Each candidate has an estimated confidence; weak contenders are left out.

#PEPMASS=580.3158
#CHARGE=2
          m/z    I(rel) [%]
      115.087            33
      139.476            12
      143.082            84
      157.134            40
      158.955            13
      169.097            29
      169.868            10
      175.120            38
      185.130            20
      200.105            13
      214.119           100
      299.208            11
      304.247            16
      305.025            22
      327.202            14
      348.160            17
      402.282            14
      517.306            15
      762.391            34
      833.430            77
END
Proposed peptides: {"AAALANMDVKR": 0.99}
Modifications: none; Chemical formula: C48H86N16O15S; Theoretical neutral mass: 1158.6179 Da; Explained intensity: 78%; Backbone bonds with an ion: 7 of 10; Protein: Aspartate ammonia-lyase (ansB, P26899); Protein positions: 58-68; Protein's organism: Bacillus subtilis; Precursor neutral mass: 1158.617 Da
Annotation:
214.12 b3
143.08 b2
833.43 y7
157.13 internal-AL-28
175.12 y1
762.39 y6
115.09 a2
185.13 internal-AL
517.31 y4
402.28 y3
327.20 b4
299.21 a4

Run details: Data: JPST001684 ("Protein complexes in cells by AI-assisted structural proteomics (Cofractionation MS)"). organism=Bacillus subtilis subsp. subtilis str. 168. Recorded for this sample: strain: 168. Proteolysis: trypsin. The mass spectrometer used for acquisition was Q Exactive.